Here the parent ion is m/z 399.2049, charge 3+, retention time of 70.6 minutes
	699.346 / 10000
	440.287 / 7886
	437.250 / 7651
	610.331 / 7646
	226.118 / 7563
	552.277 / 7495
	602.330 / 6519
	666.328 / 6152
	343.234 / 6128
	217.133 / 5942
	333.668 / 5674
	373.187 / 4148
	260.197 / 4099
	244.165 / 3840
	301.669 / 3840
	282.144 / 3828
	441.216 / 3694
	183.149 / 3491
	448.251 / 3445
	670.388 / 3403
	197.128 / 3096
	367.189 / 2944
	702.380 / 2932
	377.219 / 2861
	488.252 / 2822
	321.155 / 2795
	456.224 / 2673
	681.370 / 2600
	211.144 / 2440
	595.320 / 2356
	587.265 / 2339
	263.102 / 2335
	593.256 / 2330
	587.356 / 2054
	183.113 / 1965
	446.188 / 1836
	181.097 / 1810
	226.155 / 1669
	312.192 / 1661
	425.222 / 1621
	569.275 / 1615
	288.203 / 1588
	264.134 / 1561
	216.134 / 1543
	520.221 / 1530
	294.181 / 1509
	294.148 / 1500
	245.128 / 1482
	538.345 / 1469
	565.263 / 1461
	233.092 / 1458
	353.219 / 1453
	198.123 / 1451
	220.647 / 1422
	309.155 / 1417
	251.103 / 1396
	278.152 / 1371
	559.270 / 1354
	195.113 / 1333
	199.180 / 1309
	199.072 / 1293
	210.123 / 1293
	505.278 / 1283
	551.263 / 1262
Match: YDSKDFPPVK (prob. 0.90)
Modifications: none
Explained intensity: 12%
Bond coverage: 4 of 9
From protein: Bacteriochlorophyllide d C-8(2)-methyltransferase (bchQ, Q8KBK9)
Taxon: Chlorobaculum tepidum
Precursor neutral mass: 1194.593 Da
Order taken from the database: Y1-K4, P8-K10
Fragment annotation:
440.287 y(4)
343.234 y(3)
702.380 y(6)
587.356 y(5)
294.181 y(5)++
220.647 y(4)++
251.103 a(2)

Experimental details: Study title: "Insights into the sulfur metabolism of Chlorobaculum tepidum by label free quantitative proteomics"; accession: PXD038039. The analysed material came from Chlorobaculum tepidum TLS. Sample conditions: material: whole cell lysate; time: 40 hours post incubation. The sample was digested using trypsin. The peptide ions were fragmented by HCD.